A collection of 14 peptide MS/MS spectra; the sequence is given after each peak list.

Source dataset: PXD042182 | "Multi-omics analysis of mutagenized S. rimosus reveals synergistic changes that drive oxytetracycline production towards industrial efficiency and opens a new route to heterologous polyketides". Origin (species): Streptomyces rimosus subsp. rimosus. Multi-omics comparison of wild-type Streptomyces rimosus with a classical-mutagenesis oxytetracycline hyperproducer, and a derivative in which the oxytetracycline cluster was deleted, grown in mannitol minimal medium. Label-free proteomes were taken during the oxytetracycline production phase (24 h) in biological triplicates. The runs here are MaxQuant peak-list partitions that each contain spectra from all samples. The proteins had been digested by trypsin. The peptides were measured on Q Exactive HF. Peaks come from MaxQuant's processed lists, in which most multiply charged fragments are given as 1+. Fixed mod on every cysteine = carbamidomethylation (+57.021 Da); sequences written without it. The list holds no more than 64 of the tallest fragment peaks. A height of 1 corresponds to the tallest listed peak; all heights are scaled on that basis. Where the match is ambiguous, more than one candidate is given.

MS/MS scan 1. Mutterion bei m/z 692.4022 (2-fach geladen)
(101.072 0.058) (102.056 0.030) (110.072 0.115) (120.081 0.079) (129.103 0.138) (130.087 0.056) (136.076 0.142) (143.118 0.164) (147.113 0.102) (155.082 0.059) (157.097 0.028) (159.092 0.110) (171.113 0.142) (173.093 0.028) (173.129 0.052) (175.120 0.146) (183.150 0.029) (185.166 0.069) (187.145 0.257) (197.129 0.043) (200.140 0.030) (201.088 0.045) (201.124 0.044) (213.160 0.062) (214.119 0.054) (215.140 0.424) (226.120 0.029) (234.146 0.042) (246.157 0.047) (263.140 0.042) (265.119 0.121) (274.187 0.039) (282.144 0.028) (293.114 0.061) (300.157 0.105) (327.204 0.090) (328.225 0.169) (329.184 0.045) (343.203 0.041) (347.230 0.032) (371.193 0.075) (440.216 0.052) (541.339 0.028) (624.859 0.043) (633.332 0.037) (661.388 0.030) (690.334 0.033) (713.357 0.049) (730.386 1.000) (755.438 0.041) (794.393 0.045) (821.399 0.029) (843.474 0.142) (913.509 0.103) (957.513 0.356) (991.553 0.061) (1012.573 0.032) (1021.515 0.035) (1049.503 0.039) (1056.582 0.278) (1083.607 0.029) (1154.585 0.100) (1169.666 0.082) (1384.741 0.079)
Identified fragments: y1 +R (175.120), y2 +V (274.187), y7 (633.332), y8 +P (730.386), y9 +L (843.474), y10 +N (957.513), y11 +V (1056.582), y12 +I (1169.666), b2 +TL (215.140), b3 +I (328.225), b5 +VN (541.339), y8-NH3 (713.357), b2-H2O (197.129), a2 (187.145), int(GV-CO) (129.103), int(PG) (155.082), int(GV) (157.097), int(IV-CO) (185.166), int(IV) (213.160), int(VN) (214.119), int(IVN) (327.204)
Top candidate: TLIVNLPGSTGGVR
How sure: 99%
Modifications: none
Monoisotopic mass: 1382.7882 Da
Protein: Molybdopterin adenylyltransferase (mog, A0ABY3Z554)
Species: Streptomyces rimosus
Precursor neutral mass: 1382.790 Da

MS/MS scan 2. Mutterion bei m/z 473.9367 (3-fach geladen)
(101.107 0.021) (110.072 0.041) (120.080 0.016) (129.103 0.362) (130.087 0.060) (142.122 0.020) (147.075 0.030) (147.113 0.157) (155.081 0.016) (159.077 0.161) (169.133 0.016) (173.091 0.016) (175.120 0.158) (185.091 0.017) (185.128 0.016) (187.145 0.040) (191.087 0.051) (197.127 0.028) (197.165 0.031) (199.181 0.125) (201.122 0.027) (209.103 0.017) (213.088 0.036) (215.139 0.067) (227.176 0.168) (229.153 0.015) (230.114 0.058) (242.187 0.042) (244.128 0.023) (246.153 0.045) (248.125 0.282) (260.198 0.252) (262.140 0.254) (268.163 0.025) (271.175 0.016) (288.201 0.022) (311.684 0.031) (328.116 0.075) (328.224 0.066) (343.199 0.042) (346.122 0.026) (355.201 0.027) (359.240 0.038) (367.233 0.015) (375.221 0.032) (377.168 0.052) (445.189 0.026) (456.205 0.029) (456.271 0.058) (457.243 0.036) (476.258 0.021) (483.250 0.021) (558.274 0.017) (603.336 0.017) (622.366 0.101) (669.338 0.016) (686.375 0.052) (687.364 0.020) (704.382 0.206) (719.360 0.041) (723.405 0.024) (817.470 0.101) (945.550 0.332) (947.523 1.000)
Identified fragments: y1 +K (147.113), y6 (622.366), y6++ (311.684), y7 +T (723.405), y13++ (603.336), b2 +LT (215.139), b4 +AG (343.199), y1-H2O (129.103), y1-NH3 (130.087), y2-NH3 (201.122), b2-H2O (197.127), b3-H2O (268.163), b6-H2O (483.250), a2 (187.145), Imm-K (101.107), Imm-H (110.072)
Top candidate: LTAGTGPVTPAVHAK
How sure: 90%
Modifications: none
Monoisotopic mass: 1418.7882 Da
Protein: DUF5107 domain-containing protein (SRIMR7_07075, A0ABY3YV89)
Species: Streptomyces rimosus
Precursor neutral mass: 1418.788 Da

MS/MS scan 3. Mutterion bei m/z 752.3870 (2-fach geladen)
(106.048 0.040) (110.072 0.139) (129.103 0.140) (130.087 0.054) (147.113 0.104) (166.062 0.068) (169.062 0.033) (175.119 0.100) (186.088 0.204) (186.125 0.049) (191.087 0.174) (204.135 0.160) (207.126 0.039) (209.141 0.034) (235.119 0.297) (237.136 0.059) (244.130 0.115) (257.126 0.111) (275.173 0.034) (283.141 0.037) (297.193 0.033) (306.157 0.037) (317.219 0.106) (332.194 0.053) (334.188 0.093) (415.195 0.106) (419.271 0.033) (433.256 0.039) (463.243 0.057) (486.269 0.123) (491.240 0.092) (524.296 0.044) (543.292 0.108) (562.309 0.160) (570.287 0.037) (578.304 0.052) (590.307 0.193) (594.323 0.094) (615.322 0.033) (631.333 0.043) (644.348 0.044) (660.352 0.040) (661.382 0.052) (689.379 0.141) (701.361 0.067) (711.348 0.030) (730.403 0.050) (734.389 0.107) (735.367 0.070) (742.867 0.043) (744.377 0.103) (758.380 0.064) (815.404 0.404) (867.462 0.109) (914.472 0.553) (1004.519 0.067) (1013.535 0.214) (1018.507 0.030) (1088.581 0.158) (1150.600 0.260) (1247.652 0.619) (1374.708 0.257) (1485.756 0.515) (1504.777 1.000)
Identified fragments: y1 +K (147.113), y2 +G (204.135), y3 +A (275.173), y4 +G (332.194), y6 +PG (486.269), y7 +G (543.292), y9 +GT (701.361), y10 +G (758.380), y11 +G (815.404), y12 +V (914.472), y13 +V (1013.535), y14 +H (1150.600), y15 +P (1247.652), b2 +GQ (186.088), b3 +A (257.126), b5 +PH (491.240), b6 +V (590.307), b7 +V (689.379), b12 (1018.507), y1-H2O (129.103), y1-NH3 (130.087), y2-H2O (186.125), y15-H2O++ (615.322), b2-NH3 (169.062), a5 (463.243), a6 (562.309), a7 (661.382), int(PH-CO) (207.126), int(HV-CO) (209.141), int(PH) (235.119), int(HV) (237.136), int(PGGA) (283.141), int(APH) (306.157), int(PHV) (334.188), int(PHVV) (433.256), Imm-H (110.072)
Top candidate: GQAPHVVGGGTGPGGAGK
How sure: 99%
Modifications: none
Monoisotopic mass: 1502.7590 Da
Protein: Xylulose kinase (xylB1, A0ABY3YUZ0)
Species: Streptomyces rimosus
Precursor neutral mass: 1502.759 Da

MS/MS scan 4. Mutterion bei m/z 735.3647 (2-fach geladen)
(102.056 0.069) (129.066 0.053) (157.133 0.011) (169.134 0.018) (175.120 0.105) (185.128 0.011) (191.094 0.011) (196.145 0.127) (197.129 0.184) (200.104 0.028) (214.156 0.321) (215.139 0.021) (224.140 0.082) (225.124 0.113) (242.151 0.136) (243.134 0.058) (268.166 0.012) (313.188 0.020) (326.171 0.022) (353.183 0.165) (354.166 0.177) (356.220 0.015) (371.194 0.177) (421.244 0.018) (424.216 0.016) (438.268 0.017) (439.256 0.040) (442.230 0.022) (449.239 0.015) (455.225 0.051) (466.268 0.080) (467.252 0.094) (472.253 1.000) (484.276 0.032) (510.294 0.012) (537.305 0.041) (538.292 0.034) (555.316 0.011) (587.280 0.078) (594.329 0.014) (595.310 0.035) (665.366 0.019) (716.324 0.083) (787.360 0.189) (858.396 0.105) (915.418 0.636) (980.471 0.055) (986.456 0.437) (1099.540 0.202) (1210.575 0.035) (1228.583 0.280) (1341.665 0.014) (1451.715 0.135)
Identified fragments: y1 +R (175.120), y4 +PAE (472.253), y5 +D (587.280), y6 +E (716.324), y7 +A (787.360), y8 +A (858.396), y9 +G (915.418), y10 +A (986.456), y11 +L (1099.540), y12 +E (1228.583), y13 +I (1341.665), b2 +QI (242.151), b3 +E (371.194), b4 +L (484.276), b5 +A (555.316), y4-NH3 (455.225), y12-H2O (1210.575), b2-H2O (224.140), b2-NH3 (225.124), b3-H2O (353.183), b3-NH3 (354.166), b4-H2O (466.268), b4-NH3 (467.252), b5-H2O (537.305), b5-NH3 (538.292), b6-H2O (594.329), b6-NH3 (595.310), b7-H2O (665.366), b10-H2O (980.471), a2 (214.156), int(AG) (129.066), int(LA-CO) (157.133), int(LA) (185.128), int(AGA) (200.104), int(IE-CO) (215.139), int(IE) (243.134), int(LAGA) (313.188), int(IEL) (356.220), Imm-E (102.056)
Top candidate: QIELAGAAEDPAER
How sure: 99%
Modifications: none
Monoisotopic mass: 1468.7158 Da
Protein: NADH dehydrogenase (ndh, A0ABY3YU93)
Species: Streptomyces rimosus
Precursor neutral mass: 1468.715 Da

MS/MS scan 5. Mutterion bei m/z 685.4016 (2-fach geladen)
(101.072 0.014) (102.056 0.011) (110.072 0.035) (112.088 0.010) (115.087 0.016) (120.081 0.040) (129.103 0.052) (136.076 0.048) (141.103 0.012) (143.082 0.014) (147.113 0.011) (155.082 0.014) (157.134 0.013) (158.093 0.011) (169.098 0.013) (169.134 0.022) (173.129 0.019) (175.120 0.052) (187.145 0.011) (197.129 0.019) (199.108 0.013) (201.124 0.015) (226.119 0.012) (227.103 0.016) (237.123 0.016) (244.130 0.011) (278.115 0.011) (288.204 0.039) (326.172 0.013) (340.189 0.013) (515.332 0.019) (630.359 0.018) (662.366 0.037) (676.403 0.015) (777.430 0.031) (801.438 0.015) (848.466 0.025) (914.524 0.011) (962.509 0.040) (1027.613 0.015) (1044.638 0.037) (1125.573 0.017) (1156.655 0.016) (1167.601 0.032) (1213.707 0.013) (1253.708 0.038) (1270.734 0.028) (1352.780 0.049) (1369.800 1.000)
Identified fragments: y1 +R (175.120), y6 (662.366), y9 +LLR (1044.638), y11 +PE (1270.734), b2 +VP (197.129), b3 +E (326.172), y1-NH3 (158.093), y7-NH3 (801.438), y8-NH3 (914.524), y9-NH3 (1027.613), y10-NH3 (1156.655), y11-NH3 (1253.708), a2 (169.134), precursor-H2O++ (676.403), precursor (1369.800), Imm-E (102.056), Imm-R-NH3 (112.088), Imm-Y (136.076)
Top candidate: VPELLRPYLGGR
How sure: 90%
Modifications: none
Monoisotopic mass: 1368.7878 Da
Protein: Serine--tRNA ligase (serS, A0ABY3Z2B6)
Species: Streptomyces rimosus
Precursor neutral mass: 1368.789 Da

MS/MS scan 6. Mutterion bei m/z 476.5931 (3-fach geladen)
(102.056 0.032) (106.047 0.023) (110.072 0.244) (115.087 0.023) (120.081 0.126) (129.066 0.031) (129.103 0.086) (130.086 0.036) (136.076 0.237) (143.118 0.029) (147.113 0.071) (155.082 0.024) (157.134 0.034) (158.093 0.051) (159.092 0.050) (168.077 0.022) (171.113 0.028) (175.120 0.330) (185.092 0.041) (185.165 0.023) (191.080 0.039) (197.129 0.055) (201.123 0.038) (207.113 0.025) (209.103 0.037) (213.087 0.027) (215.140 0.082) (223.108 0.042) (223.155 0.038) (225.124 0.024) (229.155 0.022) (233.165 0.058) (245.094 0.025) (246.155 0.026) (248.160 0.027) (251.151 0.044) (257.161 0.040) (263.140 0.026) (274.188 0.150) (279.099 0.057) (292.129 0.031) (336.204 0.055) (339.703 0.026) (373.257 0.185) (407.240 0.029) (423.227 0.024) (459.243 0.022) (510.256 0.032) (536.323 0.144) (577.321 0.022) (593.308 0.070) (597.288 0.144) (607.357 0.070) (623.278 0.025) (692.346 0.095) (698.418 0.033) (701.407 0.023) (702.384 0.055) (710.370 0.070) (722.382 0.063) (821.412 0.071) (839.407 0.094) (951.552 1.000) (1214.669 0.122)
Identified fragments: y1 +R (175.120), y2 +V (274.188), y3 +V (373.257), y4 +Y (536.323), y5 +A (607.357), y6 +D (722.382), b3 +VVH (336.204), b4 +A (407.240), b6 +EG (593.308), b8 +LD (821.412), y1-NH3 (158.093), y2-NH3 (257.161), Imm-E (102.056), Imm-H (110.072), Imm-Y (136.076)
Top candidate: VVHAEGLDAYVVR
How sure: 99%
Modifications: none
Monoisotopic mass: 1426.7569 Da
Protein: CTP synthase (pyrG, A0ABY3ZAP3)
Species: Streptomyces rimosus
Precursor neutral mass: 1426.757 Da

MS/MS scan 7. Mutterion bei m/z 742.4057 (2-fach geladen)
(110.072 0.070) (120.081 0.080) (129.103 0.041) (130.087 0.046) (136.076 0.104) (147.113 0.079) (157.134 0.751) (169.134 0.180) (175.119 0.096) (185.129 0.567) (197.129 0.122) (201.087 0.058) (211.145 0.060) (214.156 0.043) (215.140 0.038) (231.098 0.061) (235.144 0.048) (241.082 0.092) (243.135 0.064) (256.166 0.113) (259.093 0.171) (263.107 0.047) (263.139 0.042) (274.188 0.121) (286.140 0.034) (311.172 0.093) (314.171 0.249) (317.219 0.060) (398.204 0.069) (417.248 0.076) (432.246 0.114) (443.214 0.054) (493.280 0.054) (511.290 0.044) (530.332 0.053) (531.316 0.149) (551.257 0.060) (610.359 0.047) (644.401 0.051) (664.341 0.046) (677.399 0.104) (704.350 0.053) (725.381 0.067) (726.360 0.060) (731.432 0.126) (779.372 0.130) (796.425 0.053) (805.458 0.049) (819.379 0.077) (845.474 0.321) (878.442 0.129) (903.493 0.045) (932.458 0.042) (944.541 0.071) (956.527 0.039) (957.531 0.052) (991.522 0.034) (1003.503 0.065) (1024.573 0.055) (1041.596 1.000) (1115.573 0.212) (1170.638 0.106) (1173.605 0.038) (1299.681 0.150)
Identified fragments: y1 +K (147.113), y3 +AV (317.219), y4 +D (432.246), y5 +V (531.316), y6 +I (644.401), y7 +S (731.432), y8 +N (845.474), y9 +V (944.541), y10 +P (1041.596), y11 +E (1170.638), y12 +E (1299.681), b2 +AI (185.129), b3 +E (314.171), b4 +E (443.214), y1-H2O (129.103), y1-NH3 (130.087), y10-NH3 (1024.573), a2 (157.134), int(PV-CO) (169.134), int(PV) (197.129), int(IE-CO) (215.140), int(EE-CO) (231.098), int(EE-H2O) (241.082), int(IE) (243.135), int(EE) (259.093), int(VDA) (286.140), int(PVN) (311.172), int(PVNS) (398.204), int(PVNSI) (511.290), int(PVNSIV) (610.359)
Top candidate: AIEEPVNSIVDAVK
How sure: 99%
Modifications: none
Monoisotopic mass: 1482.7930 Da
Protein: Cell shape-determining protein MreB (mreB2, A0ABY3Z675)
Species: Streptomyces rimosus
Precursor neutral mass: 1482.797 Da

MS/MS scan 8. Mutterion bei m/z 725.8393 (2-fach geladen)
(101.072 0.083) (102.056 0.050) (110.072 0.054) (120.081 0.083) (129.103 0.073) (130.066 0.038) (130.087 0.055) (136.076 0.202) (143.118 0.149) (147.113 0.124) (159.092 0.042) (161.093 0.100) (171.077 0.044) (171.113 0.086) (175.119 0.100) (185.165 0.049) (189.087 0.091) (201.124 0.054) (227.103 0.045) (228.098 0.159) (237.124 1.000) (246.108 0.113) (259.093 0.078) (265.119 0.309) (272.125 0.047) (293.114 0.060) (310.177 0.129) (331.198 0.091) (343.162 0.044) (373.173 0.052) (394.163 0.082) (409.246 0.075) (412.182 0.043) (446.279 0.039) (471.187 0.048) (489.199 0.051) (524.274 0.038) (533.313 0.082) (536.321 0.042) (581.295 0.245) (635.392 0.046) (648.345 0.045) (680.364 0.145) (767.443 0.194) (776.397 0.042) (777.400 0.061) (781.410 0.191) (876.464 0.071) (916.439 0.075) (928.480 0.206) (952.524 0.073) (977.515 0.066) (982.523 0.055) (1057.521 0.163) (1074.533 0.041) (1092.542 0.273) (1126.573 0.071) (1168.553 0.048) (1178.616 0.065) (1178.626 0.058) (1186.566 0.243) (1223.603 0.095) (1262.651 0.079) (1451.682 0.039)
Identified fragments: y1 +K (147.113), y2 +Y (310.177), y3 +V (409.246), y4 +D (524.274), y5 +G (581.295), y6 +V (680.364), y7 +T (781.410), y8 +F (928.480), y9 +E (1057.521), y10 +E (1186.566), b2 +TY (265.119), b3 +E (394.163), y1-H2O (129.103), y1-NH3 (130.087), y10-H2O (1168.553), a2 (237.124), int(TV) (201.124), int(EE) (259.093), int(VGD) (272.125), int(YE) (293.114), int(TVGD) (373.173), Imm-E (102.056), Imm-F (120.081), Imm-Y (136.076)
Top candidate: TYEEFTVGDVYK
How sure: 99%
Modifications: none
Monoisotopic mass: 1449.6664 Da
Protein: Bifunctional protein PaaZ (paaZ, A0ABY3YW07)
Species: Streptomyces rimosus
Precursor neutral mass: 1449.664 Da

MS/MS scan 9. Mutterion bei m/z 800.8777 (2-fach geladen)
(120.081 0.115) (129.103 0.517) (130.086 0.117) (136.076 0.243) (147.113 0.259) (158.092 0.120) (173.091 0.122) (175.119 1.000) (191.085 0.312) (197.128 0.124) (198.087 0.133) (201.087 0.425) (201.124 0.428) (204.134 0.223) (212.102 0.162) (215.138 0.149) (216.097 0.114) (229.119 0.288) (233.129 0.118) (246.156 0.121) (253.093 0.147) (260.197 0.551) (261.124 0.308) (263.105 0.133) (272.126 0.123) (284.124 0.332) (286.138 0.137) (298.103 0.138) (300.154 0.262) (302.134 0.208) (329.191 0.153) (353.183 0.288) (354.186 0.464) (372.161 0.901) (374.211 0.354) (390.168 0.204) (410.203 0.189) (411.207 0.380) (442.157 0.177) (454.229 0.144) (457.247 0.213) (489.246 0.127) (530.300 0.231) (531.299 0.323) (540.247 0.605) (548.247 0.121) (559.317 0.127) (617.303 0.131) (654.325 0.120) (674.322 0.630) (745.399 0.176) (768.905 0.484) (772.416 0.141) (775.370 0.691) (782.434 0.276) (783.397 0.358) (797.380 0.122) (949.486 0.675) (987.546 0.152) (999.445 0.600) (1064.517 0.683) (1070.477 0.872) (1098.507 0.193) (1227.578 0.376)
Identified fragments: y1 +K (147.113), y2 +G (204.134), y4 +SY (454.229), y9 (999.445), y10 +V (1098.507), b3 +EIM(ox) (390.168), y1-H2O (129.103), y1-NH3 (130.086), b3-H2O (372.161), a2 (215.138), Imm-Y (136.076)
Top candidate: EIM(ox)LVSENNTSYGK
How sure: 90%
Modifications: oxidation on M3
Monoisotopic mass: 1599.7450 Da
Protein: Ribosomal protein uS12 methylthiotransferase RimO (rimO, A0ABY3YWY8)
Species: Streptomyces rimosus
Precursor neutral mass: 1599.741 Da

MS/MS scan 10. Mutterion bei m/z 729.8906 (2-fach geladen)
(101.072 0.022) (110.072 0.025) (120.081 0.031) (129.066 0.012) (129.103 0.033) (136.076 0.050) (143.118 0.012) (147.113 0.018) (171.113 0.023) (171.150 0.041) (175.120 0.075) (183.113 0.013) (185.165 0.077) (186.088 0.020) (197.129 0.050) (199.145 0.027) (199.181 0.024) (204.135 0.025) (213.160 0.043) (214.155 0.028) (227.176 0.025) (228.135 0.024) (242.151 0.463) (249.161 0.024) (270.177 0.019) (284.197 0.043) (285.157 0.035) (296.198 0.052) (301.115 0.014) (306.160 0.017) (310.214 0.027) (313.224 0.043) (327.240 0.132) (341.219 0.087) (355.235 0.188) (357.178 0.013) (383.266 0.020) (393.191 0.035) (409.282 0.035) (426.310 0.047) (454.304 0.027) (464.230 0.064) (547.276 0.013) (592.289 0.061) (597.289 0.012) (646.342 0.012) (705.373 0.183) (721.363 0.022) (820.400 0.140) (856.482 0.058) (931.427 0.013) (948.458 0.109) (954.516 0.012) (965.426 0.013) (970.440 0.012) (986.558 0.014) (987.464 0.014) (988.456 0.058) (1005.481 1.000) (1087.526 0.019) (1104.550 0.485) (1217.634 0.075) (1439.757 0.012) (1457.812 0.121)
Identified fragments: y1 +R (175.120), y2 +M (306.160), y3 +S (393.191), y4 +A (464.230), y5 +Q (592.289), y6 +L (705.373), y7 +D (820.400), y8 +Q (948.458), y9 +G (1005.481), y10 +V (1104.550), y11 +L (1217.634), b2 +AG (129.066), b3 +L (242.151), b4 +L (355.235), b5 +V (454.304), y8-NH3 (931.427), y9-H2O (987.464), y9-NH3 (988.456), y10-NH3 (1087.526), a2 (101.072), a3 (214.155), a4 (327.240), a5 (426.310), int(GL-CO) (143.118), int(GL) (171.113), int(LV-CO) (185.165), int(GQ) (186.088), int(LL-CO) (199.181), int(LV) (213.160), int(LL) (227.176), int(GLL) (284.197), int(VGQ) (285.157), int(GQD) (301.115), int(QDL) (357.178), int(GLLV) (383.266)
Top candidate: AGLLVGQDLQASMR
How sure: 99%
Modifications: none
Monoisotopic mass: 1457.7660 Da
Protein: Peptidase M48 domain-containing protein (SRIMR7_27210, A0ABY3Z8P2)
Species: Streptomyces rimosus
Precursor neutral mass: 1457.767 Da

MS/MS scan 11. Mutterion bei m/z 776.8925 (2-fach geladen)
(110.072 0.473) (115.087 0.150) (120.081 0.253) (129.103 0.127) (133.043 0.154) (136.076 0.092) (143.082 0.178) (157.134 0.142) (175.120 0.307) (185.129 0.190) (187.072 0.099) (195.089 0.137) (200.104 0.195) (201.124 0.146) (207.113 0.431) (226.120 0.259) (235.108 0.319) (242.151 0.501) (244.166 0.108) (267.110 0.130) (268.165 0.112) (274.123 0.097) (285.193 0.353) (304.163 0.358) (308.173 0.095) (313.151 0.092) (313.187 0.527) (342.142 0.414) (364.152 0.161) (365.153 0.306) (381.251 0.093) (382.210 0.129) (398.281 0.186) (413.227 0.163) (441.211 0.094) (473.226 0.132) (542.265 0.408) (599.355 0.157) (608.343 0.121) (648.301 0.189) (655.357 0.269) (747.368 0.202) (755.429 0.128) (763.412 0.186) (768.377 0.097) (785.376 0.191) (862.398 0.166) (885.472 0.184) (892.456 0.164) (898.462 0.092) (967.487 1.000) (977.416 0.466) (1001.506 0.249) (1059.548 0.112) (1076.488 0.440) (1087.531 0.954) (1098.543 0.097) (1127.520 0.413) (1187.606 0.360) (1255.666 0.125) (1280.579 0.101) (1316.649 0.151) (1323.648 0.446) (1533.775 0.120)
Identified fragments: y3 +HEG (342.142), y4 +V (441.211), y10 (967.487), y11 +C (1127.520), b2 +LA (185.129), b3 +G (242.151), b4 +A (313.187), y2-H2O (187.072), a2 (157.134), a4 (285.193), precursor-NH3++ (768.377), int(AGA) (200.104), int(PSGA) (313.151), Imm-H (110.072), Imm-C(cam) (133.043)
Top candidate: LAGALCPSGAITVHEG
How sure: 99%
Modifications: only the fixed ones
Monoisotopic mass: 1551.7715 Da
Protein: Ferredoxin (suaB2, A0ABY3YSW8)
Species: Streptomyces rimosus
Precursor neutral mass: 1551.770 Da

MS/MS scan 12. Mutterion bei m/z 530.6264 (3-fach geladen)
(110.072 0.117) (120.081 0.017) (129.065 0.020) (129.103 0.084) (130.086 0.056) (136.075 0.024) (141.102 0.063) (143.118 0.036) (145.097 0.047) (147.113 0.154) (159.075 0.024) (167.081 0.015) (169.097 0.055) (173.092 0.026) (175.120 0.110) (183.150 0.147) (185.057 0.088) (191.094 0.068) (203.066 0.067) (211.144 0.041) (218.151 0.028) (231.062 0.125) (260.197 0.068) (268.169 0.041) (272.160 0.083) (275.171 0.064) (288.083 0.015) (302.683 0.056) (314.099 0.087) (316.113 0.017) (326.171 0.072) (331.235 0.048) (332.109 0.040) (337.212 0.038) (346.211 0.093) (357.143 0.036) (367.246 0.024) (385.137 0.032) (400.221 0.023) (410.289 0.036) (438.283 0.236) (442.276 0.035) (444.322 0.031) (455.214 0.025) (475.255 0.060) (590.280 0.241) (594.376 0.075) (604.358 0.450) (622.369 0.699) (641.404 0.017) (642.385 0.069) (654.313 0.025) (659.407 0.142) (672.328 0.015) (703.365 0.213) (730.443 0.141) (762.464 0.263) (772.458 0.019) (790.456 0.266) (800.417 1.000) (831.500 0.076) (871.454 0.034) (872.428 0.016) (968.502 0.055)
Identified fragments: y1 +K (147.113), y2 +A (218.151), y3 +G (275.171), y4 +A (346.211), y5 +E (475.255), y6 +D (590.280), y7 +L (703.365), y8 +P (800.417), y9 +A (871.454), y10 +P (968.502), b3 +RPL (367.246), b4 +A (438.283), b5++ +P (268.169), b6 +S (622.369), b8 +PA (790.456), y1-H2O (129.103), y1-NH3 (130.086), b3-H2O++ (175.120), b6-H2O (604.358), b6-H2O++ (302.683), a4 (410.289), a6 (594.376), a8 (762.464), int(AG) (129.065), int(AP-CO) (141.102), int(AP) (169.097), int(PL-CO) (183.150), int(PL) (211.144), int(DEA) (316.113), int(PLD) (326.171), int(PLDE) (455.214)
Top candidate: RPLAPSPAPLDEAGAK
How sure: 99%
Modifications: none
Monoisotopic mass: 1588.8573 Da
Protein: Phosphoenolpyruvate carboxylase (ppc, A0ABY3Z4W4)
Species: Streptomyces rimosus
Precursor neutral mass: 1588.857 Da

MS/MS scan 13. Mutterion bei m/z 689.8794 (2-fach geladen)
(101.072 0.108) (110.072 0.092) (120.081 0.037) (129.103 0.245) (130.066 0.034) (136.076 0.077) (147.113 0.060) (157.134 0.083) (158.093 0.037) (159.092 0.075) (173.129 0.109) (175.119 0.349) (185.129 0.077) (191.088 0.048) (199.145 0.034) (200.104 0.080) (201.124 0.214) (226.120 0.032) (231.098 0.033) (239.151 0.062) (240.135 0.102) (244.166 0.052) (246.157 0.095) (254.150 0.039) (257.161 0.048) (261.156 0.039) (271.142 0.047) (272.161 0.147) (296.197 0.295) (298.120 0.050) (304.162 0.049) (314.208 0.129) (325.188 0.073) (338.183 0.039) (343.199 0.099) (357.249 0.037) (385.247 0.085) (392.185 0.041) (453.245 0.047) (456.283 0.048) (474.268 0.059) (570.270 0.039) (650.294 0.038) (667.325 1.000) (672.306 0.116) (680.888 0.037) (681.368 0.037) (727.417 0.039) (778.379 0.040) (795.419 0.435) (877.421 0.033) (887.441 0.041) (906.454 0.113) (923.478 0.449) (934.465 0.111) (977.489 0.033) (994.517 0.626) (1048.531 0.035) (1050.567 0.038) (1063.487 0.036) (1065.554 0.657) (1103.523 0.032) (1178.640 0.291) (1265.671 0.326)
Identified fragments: y1 +R (175.119), y2 +Y (338.183), y4 +TM (570.270), y5 +P (667.325), y6 +K (795.419), y7 +Q (923.478), y8 +A (994.517), y9 +A (1065.554), y10 +L (1178.640), y11 +S (1265.671), b2 +LS (201.124), b3 +L (314.208), b4 +A (385.247), b5 +A (456.283), y1-NH3 (158.093), y5-NH3 (650.294), y7-NH3 (906.454), y8-NH3 (977.489), y9-NH3 (1048.531), b3-H2O (296.197), a2 (173.129), a4 (357.249), precursor-NH3++ (681.368), int(LA-CO) (157.134), int(LA) (185.129), int(AQ) (200.104), int(SLA-H2O) (254.150), int(QK) (257.161), int(AAQ) (271.142), int(SLA) (272.161), int(SLAA) (343.199), Imm-Q (101.072), Imm-Y (136.076)
Top candidate: LSLAAQKPTMYR
How sure: 99%
Modifications: none
Monoisotopic mass: 1377.7439 Da
Protein: V8-like Glu-specific endopeptidase (SRIMR7_10225, A0ABY3YWU0)
Species: Streptomyces rimosus
Precursor neutral mass: 1377.744 Da

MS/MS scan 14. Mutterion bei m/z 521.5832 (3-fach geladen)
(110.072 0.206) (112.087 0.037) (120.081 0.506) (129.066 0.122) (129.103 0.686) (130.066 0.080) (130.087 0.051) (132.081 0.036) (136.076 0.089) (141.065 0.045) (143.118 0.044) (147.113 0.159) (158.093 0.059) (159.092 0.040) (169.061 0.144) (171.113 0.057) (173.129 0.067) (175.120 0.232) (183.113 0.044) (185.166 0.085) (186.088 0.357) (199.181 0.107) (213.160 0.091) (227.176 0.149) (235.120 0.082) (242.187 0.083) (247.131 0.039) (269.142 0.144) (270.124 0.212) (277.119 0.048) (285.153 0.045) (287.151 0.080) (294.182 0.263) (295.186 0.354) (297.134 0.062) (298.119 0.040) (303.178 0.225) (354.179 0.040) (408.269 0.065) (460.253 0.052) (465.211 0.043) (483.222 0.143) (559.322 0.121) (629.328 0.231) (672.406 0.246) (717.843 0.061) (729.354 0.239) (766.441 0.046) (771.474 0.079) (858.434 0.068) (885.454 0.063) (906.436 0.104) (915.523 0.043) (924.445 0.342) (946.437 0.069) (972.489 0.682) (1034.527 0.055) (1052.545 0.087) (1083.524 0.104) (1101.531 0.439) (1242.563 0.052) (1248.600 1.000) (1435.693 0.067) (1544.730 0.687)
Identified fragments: y1 +R (175.120), y2 +Q (303.178), y6 (729.354), y7 +R (885.454), y8 +S (972.489), y9 +E (1101.531), y10 +F (1248.600), y11++ +W (717.843), y1-NH3 (158.093), y9-H2O (1083.524), b2-H2O (297.134), b2-NH3 (298.119), b10-H2O (1242.563), a2 (287.151), Imm-R-NH3 (112.087), Imm-F (120.081), Imm-W (159.092)
Top candidate: QWFESRPEAEQR
How sure: 99%
Modifications: none
Monoisotopic mass: 1561.7274 Da
Protein: Uncharacterized protein (SRIMR7_31455, A0ABY3Z8P3)
Species: Streptomyces rimosus
Precursor neutral mass: 1561.728 Da